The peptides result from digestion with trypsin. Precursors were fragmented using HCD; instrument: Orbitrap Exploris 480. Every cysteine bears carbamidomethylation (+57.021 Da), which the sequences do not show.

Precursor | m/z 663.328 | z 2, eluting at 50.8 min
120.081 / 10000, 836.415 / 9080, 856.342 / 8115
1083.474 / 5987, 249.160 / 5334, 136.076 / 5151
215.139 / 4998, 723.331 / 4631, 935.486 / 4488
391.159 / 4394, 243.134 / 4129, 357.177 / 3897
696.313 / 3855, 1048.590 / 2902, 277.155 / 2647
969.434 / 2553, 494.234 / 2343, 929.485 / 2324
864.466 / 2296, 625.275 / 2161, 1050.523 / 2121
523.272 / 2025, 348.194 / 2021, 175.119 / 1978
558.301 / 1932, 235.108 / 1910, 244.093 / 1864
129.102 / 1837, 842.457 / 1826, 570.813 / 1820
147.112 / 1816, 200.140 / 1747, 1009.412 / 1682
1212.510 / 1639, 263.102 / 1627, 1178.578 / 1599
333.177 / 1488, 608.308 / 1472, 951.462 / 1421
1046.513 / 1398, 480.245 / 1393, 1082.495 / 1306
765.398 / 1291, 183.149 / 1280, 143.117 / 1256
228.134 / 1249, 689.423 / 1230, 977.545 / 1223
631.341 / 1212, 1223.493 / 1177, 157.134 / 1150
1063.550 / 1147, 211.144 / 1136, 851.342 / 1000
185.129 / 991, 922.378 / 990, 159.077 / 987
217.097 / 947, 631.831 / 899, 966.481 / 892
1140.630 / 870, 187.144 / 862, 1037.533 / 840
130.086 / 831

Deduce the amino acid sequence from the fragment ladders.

The neutral mass calculated from the precursor m/z 663.328 and charge 2+ is 1324.641 Da.

The y series goes from the C-terminus, and its starting value is water plus a proton (19.018):
y1 147.112: +128.094 = K
y(n) 333.177: +186.065 = a gap, perhaps W, or A + D, or E + G
y(n) 480.245: +147.068 = F
y(n) 608.308: +128.063 = Q
y(n) 723.331: +115.023 = D
y(n) 836.415: +113.084 = L/I
y(n) 935.486: +99.071 = V
y(n) 1063.550: +128.064 = Q
y(n) 1178.578: +115.028 = a mass that would fit D
From the last y ion to the intact peptide (MH+): 147.07 = F

Reading from the N-terminal end, the b series starts at a proton (1.007):
b2 263.102: +262.095 = a gap, perhaps D + F, or M + M
b3 391.159: +128.057 = Q

That gives F[gap 115.028]QVLDQF[gap 186.065]K; these steps do not settle the rest. L is written for L/I.

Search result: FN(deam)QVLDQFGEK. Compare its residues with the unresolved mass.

N(deam) weighs 115.027, for the gap of 115.028.
GE weighs 186.064, for the gap of 186.065.
Total: 1324.630 Da calculated, 1324.641 Da from the precursor.

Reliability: fairly confident
Annotated peaks: 120.081 immonium F | 129.102 y1-H2O | 130.086 y1-NH3 | 147.112 y1 | 235.108 a2 | 263.102 b2 | 333.177 y3 | 357.177 internal LDQ | 391.159 b3 | 480.245 y4 | 523.272 y9-H2O(2+) | 608.308 y5 | 723.331 y6 | 836.415 y7 | 935.486 y8 | 1046.513 y9-NH3 | 1063.550 y9 | 1178.578 y10